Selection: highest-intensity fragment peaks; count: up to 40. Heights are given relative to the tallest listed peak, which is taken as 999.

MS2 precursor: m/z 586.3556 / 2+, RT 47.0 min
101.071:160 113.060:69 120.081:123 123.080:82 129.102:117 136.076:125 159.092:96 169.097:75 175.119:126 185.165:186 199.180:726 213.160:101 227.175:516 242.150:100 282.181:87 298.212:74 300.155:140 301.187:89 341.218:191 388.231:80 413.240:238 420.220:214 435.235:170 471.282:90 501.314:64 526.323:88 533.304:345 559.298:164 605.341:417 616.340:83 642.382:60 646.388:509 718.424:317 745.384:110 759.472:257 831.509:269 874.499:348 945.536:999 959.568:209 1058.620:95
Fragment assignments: 175.119 -> y1; 199.180 -> a2; 227.175 -> b2; 298.212 -> b3; 300.155 -> LAD internal; 413.240 -> b4; 420.220 -> y4; 526.323 -> b5; 533.304 -> y5; 646.388 -> y6; 759.472 -> y7; 874.499 -> y8; 945.536 -> y9; 1058.620 -> y10
Sequences that fit:
1) LLADILISASR [very high, 99%]
Precursor error: -0.5 ppm; Explained intensity: 56%; Measured neutral mass: 1170.697 Da
Further peaks fit a co-eluting peptide: VLQLLGLPYR (2+, m/z 586.36): 213.160 -> b2; 341.218 -> b3; 435.235 -> y3; 605.341 -> y5; 718.424 -> y6; 831.509 -> y7; 959.568 -> y8

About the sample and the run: Protein cleavage by trypsin. The spectra come from Orbitrap Exploris 480, and fragmentation was by HCD.